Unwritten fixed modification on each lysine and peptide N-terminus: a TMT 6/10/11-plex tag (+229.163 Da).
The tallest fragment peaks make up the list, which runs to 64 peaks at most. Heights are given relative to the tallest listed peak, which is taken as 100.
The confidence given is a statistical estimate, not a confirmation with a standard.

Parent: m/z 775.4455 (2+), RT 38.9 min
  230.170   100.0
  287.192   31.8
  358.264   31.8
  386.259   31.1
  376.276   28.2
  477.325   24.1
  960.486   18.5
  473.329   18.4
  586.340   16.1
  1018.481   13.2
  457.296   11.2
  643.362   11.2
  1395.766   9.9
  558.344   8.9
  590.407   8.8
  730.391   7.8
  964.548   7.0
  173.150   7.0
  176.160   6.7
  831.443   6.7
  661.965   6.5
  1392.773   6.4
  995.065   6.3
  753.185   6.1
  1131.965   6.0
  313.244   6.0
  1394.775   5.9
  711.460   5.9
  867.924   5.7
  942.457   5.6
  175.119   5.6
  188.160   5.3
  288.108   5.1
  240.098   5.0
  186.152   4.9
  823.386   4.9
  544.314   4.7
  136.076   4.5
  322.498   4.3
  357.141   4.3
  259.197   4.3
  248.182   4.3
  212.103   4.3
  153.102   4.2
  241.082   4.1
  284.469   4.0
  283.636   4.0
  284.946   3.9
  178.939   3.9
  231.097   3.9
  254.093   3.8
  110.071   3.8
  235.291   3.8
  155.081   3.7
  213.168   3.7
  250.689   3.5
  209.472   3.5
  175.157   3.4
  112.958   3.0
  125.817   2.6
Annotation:
376.276 → y1+ +K
477.325 → y2+ +T
590.407 → y3+ +I
964.548 → y7+
287.192 → b1+ +G
386.259 → b2+ +V
457.296 → b3+ +A
586.340 → b4+ +E
643.362 → b5+ +G
730.391 → b6+ +S
831.443 → b7+ +T
960.486 → b8+ +E
259.197 → a1+
358.264 → a2+
558.344 → a4+
231.097 → int(TE)
230.170 → cleaved tag
Possible sequences:
#1 GVAEGSTEITK, 99%
Modified residues: only the fixed ones
Elemental formula: C61[13C]8H118N14[15N]2O23
Theoretical neutral mass: 1548.8765 Da
Precursor mass error: -0.0 ppm
Explained intensity: 60%
Bond coverage: 10 of 10
Measured neutral mass: 1548.876 Da

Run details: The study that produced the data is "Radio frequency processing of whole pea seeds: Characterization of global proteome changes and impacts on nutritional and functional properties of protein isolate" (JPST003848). The biological source of the sample is Lathyrus oleraceus subsp. oleraceus. The sample: material: seed protein isolate. The enzyme used for digestion was trypsin. The mass spectrometer used was Q Exactive, with HCD as the fragmentation method.